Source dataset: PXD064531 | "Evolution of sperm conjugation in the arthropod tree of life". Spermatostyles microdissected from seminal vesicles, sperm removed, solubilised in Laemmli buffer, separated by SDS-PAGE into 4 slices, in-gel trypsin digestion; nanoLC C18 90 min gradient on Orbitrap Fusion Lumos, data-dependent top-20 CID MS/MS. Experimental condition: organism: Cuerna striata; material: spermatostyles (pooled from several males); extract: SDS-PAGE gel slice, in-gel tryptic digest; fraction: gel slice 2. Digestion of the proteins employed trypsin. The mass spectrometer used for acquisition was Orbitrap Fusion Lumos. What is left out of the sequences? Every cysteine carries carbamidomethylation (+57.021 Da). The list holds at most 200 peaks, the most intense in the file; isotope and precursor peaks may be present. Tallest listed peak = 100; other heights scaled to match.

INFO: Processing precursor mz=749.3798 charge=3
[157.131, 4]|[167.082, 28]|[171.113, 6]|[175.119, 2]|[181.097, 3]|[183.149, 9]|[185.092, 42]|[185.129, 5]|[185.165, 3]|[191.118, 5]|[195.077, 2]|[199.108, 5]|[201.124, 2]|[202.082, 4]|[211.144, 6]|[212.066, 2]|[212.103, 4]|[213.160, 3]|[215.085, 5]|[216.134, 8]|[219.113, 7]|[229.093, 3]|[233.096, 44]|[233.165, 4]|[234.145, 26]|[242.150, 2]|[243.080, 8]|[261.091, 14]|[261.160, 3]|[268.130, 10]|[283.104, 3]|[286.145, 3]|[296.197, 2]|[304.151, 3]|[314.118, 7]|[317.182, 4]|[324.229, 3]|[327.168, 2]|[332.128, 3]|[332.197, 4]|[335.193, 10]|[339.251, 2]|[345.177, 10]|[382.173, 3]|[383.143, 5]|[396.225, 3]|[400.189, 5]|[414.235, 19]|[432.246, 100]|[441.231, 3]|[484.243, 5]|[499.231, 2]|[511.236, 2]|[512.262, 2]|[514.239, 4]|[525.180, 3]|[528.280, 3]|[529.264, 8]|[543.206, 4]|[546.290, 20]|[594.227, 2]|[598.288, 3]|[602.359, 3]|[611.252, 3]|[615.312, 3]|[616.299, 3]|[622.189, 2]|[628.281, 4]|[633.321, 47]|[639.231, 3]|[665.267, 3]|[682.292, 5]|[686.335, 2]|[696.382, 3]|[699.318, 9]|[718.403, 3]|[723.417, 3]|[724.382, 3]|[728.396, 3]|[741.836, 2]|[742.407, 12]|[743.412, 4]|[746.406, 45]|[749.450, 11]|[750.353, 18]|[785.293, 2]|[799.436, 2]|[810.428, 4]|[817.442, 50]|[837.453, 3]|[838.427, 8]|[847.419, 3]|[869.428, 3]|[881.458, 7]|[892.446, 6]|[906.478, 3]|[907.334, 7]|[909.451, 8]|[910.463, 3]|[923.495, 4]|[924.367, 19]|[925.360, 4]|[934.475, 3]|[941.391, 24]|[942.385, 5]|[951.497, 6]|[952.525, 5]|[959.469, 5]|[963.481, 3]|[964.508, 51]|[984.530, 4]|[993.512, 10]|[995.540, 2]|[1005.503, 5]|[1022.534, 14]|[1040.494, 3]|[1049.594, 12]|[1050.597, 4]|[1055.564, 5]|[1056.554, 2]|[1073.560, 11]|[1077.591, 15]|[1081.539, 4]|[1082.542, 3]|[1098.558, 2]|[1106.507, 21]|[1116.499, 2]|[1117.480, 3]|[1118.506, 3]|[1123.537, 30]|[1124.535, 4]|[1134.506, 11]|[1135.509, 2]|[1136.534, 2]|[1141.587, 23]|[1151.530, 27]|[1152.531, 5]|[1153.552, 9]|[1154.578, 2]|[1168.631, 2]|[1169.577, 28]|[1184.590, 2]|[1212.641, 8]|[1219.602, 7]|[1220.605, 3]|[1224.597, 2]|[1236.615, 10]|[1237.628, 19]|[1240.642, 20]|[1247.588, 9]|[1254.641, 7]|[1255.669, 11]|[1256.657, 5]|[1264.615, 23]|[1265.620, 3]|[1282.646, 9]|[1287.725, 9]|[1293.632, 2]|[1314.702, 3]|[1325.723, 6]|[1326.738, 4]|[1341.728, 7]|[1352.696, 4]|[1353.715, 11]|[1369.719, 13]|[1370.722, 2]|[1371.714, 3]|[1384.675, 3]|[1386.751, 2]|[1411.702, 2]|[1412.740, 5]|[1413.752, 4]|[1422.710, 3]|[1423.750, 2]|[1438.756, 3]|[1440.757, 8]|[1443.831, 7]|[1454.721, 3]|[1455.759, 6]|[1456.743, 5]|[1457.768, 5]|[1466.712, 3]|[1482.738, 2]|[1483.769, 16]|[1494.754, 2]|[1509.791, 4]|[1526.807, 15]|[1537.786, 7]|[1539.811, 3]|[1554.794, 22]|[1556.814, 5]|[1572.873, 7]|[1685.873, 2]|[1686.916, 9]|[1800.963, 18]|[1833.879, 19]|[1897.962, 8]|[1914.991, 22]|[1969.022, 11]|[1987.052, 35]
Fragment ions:
y2 +SK	234.145
y3 +T	335.193
y4 +P	432.246
y5 +N	546.290
y6 +S	633.321
y7 +L	746.406
y8 +A	817.442
y9 +F	964.508
y10 +I	1077.591
y12 +PI	1287.725
y13 +R	1443.831
y14 +E	1572.873
y15 +N	1686.916
y16 +N	1800.963
y17 +N	1914.991
b2 +EM	261.091
b3 +A	332.128
y2-H2O	216.134
y3-H2O	317.182
y4-H2O	414.235
y5-H2O	528.280
y5-NH3	529.264
y6-H2O	615.312
y6-NH3	616.299
y7-H2O	728.396
y8-H2O	799.436
y17-NH3	1897.962
y18-NH3	1969.022
b2-H2O	243.080
b3-H2O	314.118
b7-H2O	785.293
b8-H2O	941.391
b10-H2O	1151.530
b11-H2O	1264.615
a2	233.096
internal PT-CO	171.113
internal PT-H2O	181.097
internal PI-CO	183.149
internal AL	185.129
internal FA-CO	191.118
internal PT	199.108
internal LS	201.124
internal SN	202.082
internal PI	211.144
internal NP	212.103
internal FA	219.113
internal NN	229.093
internal IF-CO	233.165
internal IF	261.160
internal PII	324.229
internal IFA	332.197
internal NNER	514.239
b10-H2O 13C	1152.531
b11-H2O 13C	1265.620
Candidate: EMANNNERPIIFALSNPTSK
Assignment confidence: secure, 99%
Other contenders: none found
PTMs: none
Calculated mass: 2245.1161 Da
Mass error: +0.6 ppm
Bond coverage: 16 of 19
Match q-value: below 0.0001
Protein match: Malic enzyme (g.35329, A0A1B6FNU9)
Precursor neutral mass: 2245.118 Da